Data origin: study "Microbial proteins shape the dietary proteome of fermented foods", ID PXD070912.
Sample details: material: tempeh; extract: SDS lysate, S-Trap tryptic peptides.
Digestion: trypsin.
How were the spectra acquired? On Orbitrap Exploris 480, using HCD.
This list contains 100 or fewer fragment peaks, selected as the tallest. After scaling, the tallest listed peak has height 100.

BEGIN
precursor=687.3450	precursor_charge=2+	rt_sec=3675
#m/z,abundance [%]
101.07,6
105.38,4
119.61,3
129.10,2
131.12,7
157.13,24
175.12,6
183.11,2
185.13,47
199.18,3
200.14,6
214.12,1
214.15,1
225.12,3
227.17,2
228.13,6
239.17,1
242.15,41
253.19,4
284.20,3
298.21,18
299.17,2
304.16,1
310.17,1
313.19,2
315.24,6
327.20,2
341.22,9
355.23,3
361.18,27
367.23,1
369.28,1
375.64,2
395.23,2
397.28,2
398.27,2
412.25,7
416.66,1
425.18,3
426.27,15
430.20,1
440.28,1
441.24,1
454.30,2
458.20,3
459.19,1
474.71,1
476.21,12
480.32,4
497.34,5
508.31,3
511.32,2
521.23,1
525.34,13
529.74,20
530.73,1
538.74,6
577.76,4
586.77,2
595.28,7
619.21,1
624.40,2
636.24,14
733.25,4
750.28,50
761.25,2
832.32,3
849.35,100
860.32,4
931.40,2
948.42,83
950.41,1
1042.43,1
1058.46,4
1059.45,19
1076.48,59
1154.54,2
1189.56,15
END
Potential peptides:
1. ALIQVVNC[+57.0215]N[+0.9840]GER, high, 99%
Chemical formula: C56H96N18O20S
Bonds covered: 10 of 11
Precursor neutral mass: 1372.675 Da
Residues the ladder does not order: A1-L2
Fragment matches:
ion	m/z
y1	175.12
y2	304.16
y3	361.18
y4	476.21
y5	636.24
y6	750.28
y6 2+	375.64
y7	849.35
y7 2+	425.18
y8	948.42
y8 2+	474.71
y9	1076.48
y9 2+	538.74
y10	1189.56
y10 2+	595.28
b2	185.13
b3	298.21
b4	426.27
b5	525.34
b6	624.40
y4-H2O	458.20
y5-NH3	619.21
y6-NH3	733.25
y7-NH3	832.32
y7-NH3 2+	416.66
y8-NH3	931.40
y9-H2O	1058.46
y9-NH3	1059.45
y9-H2O 2+	529.74
y10-NH3 2+	586.77
b5-NH3	508.31
a2	157.13
a4	398.27
a5	497.34
int. LI-CO	199.18
int. QV-CO	200.14
int. VN	214.12
int. IQ-CO	214.15
int. LI	227.17
int. QV	228.13
int. IQ	242.15
int. VVN	313.19
int. QVV	327.20
int. IQV	341.22
int. LIQ	355.23
int. IQVV	440.28
int. LIQV	454.30
imm(Q)	101.07